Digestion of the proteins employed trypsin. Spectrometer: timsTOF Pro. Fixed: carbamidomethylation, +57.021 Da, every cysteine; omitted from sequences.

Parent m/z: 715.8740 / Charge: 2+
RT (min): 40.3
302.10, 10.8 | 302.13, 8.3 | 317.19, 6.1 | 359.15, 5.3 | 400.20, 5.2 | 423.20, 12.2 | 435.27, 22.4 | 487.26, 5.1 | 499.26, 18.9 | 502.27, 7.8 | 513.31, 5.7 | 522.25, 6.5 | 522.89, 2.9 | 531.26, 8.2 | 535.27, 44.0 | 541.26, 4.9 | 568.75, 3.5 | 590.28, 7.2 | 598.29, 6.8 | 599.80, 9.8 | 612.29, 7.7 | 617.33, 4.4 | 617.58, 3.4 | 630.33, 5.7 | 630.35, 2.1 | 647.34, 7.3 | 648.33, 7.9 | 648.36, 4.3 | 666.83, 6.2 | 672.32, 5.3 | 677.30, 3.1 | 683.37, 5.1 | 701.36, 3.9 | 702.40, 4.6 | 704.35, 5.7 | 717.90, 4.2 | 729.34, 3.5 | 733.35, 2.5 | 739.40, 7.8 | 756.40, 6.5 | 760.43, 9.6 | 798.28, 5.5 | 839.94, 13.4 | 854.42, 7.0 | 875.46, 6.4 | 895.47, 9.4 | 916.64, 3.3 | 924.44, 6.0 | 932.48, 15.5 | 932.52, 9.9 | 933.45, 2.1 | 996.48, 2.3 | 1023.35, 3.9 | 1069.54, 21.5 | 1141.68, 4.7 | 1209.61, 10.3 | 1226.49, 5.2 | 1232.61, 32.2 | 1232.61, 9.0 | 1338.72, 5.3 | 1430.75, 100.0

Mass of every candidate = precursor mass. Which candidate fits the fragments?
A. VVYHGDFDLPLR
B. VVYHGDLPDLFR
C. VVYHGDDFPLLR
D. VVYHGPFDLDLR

Final answer: B, VVYHGDLPDLFR.

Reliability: confident, 99%
Fragment annotation: {"423.20": "HGDL internal", "435.27": "y3", "499.26": "b4", "535.27": "y9++", "630.33": "y5-NH3", "647.34": "y5", "760.43": "y6", "875.46": "y7", "932.48": "y8", "996.48": "b9", "1069.54": "y9", "1232.61": "y10"}